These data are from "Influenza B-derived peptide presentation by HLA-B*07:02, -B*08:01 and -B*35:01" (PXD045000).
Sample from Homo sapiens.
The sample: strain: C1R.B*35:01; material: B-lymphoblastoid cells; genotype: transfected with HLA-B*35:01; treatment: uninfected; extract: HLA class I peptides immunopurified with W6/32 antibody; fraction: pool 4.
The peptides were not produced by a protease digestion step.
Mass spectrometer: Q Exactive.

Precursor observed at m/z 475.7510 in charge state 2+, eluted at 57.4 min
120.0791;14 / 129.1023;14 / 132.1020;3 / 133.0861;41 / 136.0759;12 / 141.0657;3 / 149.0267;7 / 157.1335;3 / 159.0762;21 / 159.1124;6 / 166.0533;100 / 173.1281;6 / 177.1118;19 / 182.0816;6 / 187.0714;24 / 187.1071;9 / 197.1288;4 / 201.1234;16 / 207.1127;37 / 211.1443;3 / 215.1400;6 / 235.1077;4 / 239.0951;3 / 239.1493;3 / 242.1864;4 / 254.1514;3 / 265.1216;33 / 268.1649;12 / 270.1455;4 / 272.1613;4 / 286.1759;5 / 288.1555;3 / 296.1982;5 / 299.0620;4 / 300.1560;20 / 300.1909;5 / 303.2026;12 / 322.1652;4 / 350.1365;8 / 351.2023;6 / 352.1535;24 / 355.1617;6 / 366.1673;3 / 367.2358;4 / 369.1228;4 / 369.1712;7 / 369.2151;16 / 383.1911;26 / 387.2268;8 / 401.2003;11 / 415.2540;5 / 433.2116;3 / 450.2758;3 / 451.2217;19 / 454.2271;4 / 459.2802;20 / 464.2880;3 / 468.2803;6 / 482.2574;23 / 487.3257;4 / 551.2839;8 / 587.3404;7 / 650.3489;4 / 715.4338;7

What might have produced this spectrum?
#1 DAITVVSVM[+15.9949] [0.99]

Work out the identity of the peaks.
159.0762 -> a2, 159.1124 -> VS-CO internal, 166.0533 -> y1, 187.0714 -> b2, 187.1071 -> VS internal, 197.1288 -> IT-H2O internal, 201.1234 -> y2-CH4SO, 215.1400 -> IT internal, 265.1216 -> y2, 268.1649 -> AIT-H2O internal, 272.1613 -> a3, 286.1759 -> AIT internal, 288.1555 -> y3-CH4SO, 300.1560 -> b3, 300.1909 -> TVV internal, 352.1535 -> y3, 383.1911 -> b4-H2O, 387.2268 -> y4-CH4SO, 401.2003 -> b4, 433.2116 -> y4-H2O, 451.2217 -> y4, 482.2574 -> b5-H2O, 587.3404 -> y6-CH4SO